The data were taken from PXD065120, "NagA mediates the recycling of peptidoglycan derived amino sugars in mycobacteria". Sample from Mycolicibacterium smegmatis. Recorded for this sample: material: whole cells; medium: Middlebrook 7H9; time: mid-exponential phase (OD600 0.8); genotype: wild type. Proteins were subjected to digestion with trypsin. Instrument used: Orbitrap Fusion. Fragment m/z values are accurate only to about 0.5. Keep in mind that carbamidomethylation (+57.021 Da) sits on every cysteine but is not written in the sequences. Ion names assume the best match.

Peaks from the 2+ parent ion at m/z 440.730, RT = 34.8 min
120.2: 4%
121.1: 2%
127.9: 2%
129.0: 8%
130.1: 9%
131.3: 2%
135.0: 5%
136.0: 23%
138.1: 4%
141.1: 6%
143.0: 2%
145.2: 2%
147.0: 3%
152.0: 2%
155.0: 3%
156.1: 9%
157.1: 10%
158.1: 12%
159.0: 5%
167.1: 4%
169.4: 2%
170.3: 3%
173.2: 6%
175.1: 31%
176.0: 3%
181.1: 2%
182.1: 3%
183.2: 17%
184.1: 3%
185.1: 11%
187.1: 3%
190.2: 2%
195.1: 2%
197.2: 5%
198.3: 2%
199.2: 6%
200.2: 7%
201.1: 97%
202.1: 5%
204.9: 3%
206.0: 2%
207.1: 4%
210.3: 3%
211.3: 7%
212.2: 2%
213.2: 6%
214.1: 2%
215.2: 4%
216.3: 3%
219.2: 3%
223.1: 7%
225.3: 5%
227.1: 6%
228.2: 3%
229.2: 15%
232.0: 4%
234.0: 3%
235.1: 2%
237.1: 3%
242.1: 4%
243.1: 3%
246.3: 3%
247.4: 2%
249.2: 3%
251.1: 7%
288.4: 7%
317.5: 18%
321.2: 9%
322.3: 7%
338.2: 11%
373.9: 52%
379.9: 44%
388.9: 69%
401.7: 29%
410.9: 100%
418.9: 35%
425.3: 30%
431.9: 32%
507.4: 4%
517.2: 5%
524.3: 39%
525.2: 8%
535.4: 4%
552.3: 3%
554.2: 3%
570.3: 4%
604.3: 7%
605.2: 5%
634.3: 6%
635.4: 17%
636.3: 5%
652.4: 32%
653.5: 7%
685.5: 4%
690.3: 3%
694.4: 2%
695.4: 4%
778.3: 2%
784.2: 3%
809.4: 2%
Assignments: imm(Y) = 136.0, y1-H2O = 157.1, y1-NH3 = 158.1, y1 = 175.1, a2 = 201.1, b2 = 229.2, y2-NH3 = 321.2, y2 = 338.2, y3 = 425.3, prec-H2O^2 = 431.9, y4 = 524.3, y5-H2O = 634.3, y5-NH3 = 635.4, y5-NH3+i = 636.3, y5 = 652.4, y5+i = 653.5
Peptide candidates: {"DLQVSYR": "75%", "EVATYAAR": "15%"}
Different peptides fit this precursor.
Observed mass: 879.445 Da